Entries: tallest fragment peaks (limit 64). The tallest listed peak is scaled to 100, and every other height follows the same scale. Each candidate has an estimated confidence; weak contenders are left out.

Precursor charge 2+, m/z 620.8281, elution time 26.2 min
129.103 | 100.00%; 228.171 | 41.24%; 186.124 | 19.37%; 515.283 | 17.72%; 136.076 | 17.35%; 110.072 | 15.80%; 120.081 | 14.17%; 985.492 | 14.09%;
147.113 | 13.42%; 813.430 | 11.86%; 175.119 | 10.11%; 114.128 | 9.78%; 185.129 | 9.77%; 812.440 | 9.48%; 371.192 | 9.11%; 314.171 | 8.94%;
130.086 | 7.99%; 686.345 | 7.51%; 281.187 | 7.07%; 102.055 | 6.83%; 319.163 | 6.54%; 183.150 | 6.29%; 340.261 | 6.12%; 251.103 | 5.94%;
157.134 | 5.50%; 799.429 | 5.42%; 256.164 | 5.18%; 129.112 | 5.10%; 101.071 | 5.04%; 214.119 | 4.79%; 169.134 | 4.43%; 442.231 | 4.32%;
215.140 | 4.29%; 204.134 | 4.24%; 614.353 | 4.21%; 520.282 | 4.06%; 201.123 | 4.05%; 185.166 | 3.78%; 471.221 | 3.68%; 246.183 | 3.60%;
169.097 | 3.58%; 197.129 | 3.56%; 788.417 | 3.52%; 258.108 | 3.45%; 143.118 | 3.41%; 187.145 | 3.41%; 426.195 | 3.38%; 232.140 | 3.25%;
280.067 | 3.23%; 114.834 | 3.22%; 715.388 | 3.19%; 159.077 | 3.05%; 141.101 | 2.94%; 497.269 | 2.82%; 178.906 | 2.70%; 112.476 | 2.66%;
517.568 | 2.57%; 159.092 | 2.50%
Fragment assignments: y1 +K (147.11) | y2 +G (204.13) | y3 +D (319.16) | y5 +PV (515.28) | y7 +GN (686.35) | y8 +L (799.43) | y10 +DA (985.49) | b2 +(cam)-VV (256.16) | b3 +D (371.19) | b4 +A (442.23) | y1-NH3 (130.09) | y2-H2O (186.12) | y5-H2O (497.27) | a1 (129.10) | a2 (228.17) | int(AL-CO) (157.13) | int(PV-CO) (169.13) | int(AL) (185.13) | int(PV) (197.13)
Proposed sequence: (cam)-VVDALGNPVDGK
Probability correct: 75%
Competing matches: none of these (25%)
Precursor neutral mass: 1239.642 Da

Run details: The protease here was trypsin. For these measurements the instrument was Q Exactive HF and fragmentation was done by HCD.